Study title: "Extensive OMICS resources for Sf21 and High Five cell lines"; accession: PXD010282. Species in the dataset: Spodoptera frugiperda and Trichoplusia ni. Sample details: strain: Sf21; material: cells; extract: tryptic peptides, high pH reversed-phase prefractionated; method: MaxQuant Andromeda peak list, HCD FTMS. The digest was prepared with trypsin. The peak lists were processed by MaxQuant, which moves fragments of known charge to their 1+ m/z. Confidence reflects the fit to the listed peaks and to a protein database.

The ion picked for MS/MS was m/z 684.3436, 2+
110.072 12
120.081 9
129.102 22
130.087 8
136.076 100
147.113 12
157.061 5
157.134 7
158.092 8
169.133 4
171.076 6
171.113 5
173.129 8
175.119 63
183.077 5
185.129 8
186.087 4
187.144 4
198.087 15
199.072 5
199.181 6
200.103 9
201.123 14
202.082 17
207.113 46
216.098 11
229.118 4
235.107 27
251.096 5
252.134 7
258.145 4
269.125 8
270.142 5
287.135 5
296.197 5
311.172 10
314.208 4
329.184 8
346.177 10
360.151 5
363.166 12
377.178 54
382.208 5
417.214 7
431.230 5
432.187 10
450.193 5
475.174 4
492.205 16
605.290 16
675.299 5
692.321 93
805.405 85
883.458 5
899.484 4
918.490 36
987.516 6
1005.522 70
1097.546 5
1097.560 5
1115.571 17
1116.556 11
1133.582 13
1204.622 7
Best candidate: YAQSLISLDSDR
Estimated confidence: high, 99%
Mods: none
Theoretical neutral mass: 1366.6729 Da
Bond coverage: 10 of 11
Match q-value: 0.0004
Order not fixed by the main ion series: S10-D11
Fragment ions: 136.076 imm(Y), 158.092 y_1-NH3, 173.129 int(SL-CO), 175.119 y_1, 198.087 int(QS-H2O), 200.103 int(AQ), 201.123 int(SL), 207.113 a_2, 216.098 int(QS), 229.118 int(LD), 235.107 b_2, 269.125 int(AQS-H2O), 287.135 int(AQS), 296.197 int(SLI-H2O), 311.172 int(QSL-H2O), 314.208 int(SLI), 329.184 int(QSL), 360.151 y_3-NH3, 363.166 b_3, 377.178 y_3, 432.187 b_4-H2O, 475.174 y_4-NH3, 492.205 y_4, 605.290 y_5, 675.299 y_6-NH3, 692.321 y_6, 805.405 y_7, 918.490 y_8, 987.516 y_9-H2O, 1005.522 y_9, 1115.571 y_10-H2O, 1116.556 y_10-NH3, 1133.582 y_10, 1204.622 y_11